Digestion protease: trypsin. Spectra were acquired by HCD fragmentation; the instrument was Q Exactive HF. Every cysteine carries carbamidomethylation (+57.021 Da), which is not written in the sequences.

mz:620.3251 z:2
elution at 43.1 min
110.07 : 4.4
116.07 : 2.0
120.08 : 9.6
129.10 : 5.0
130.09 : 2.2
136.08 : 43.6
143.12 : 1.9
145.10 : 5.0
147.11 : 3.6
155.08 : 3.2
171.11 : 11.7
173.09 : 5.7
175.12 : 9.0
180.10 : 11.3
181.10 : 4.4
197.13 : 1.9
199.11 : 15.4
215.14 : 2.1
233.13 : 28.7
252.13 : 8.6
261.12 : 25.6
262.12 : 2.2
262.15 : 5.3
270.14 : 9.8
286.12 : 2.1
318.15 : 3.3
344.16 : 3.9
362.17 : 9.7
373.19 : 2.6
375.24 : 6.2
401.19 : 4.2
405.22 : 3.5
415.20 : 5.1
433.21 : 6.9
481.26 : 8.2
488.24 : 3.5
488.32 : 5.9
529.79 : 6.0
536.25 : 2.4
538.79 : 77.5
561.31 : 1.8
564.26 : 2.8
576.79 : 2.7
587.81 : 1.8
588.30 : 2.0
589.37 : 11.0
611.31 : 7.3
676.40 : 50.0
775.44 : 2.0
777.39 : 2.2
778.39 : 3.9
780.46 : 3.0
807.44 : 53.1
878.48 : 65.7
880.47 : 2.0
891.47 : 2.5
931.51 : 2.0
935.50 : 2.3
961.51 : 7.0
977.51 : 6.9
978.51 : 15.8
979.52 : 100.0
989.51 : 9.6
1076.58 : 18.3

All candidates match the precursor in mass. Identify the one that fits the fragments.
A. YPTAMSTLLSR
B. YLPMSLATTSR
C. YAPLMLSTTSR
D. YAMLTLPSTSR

Which one? A, YPTAMSTLLSR. Matching b and y ions: 14 for A, 5 for B, 5 for C and 5 for D.

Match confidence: 0.99
Matched peaks:
* 136.08 = Imm-Y
* 145.10 = TA-CO internal
* 155.08 = TA-H2O internal
* 171.11 = PT-CO internal
* 173.09 = TA internal
* 175.12 = y1
* 181.10 = PT-H2O internal
* 199.11 = PT internal
* 215.14 = TL internal
* 233.13 = a2
* 252.13 = PTA-H2O internal
* 261.12 = b2
* 262.15 = y2
* 270.14 = PTA internal
* 344.16 = b3-H2O
* 362.17 = b3
* 375.24 = y3
* 401.19 = PTAM internal
* 405.22 = a4
* 415.20 = b4-H2O
* 433.21 = b4
* 481.26 = y9-H2O 2+
* 488.32 = y4
* 529.79 = y10-H2O 2+
* 538.79 = y10 2+
* 589.37 = y5
* 611.31 = parent-H2O 2+
* 676.40 = y6
* 807.44 = y7
* 878.48 = y8
* 961.51 = y9-H2O
* 979.52 = y9
* 1076.58 = y10